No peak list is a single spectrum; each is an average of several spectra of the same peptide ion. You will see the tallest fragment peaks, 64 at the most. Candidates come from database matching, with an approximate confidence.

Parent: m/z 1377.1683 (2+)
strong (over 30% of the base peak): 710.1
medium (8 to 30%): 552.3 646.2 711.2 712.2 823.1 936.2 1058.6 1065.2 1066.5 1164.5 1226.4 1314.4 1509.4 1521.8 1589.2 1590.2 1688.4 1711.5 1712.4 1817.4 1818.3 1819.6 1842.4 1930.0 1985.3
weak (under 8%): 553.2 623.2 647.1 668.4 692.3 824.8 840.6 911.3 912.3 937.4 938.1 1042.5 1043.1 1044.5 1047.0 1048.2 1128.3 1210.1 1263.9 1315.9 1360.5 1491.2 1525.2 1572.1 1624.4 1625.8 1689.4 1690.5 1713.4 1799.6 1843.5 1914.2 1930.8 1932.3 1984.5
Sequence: DQIIEAVAAMSVM(+15.99)DVVELISAM(+15.99)EEK
Confidence in the match: 55%
Could also be: DQIIEAVAAM(+15.99)SVMDVVELISAM(+15.99)EEK - 45%
The site of the modification is ambiguous.
Species: Escherichia coli
Identified fragments for the leading candidate: 623.2 [y(5)], 710.1 [y(6)], 711.2 [y(6) M+1], 823.1 [y(7) or b(8)-17], 911.3 [b(9)], 912.3 [b(9) M+1], 936.2 [y(8)], 1065.2 [y(9)], 1164.5 [y(10)], 1360.5 [y(12)-18], 1624.4 [y(14)], 1688.4 [b(16)], 1689.4 [b(16) M+1], 1711.5 [y(15)], 1712.4 [y(15) M+1], 1799.6 [b(17)-18], 1817.4 [b(17)], 1818.3 [b(17) M+1], 1842.4 [y(16)], 1843.5 [y(16) M+1], 1984.5 [y(18)]

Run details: This one is from Escherichia coli. Which fragmentation method? CID. Fragments were measured at unit resolution, so match them within 0.5 m/z.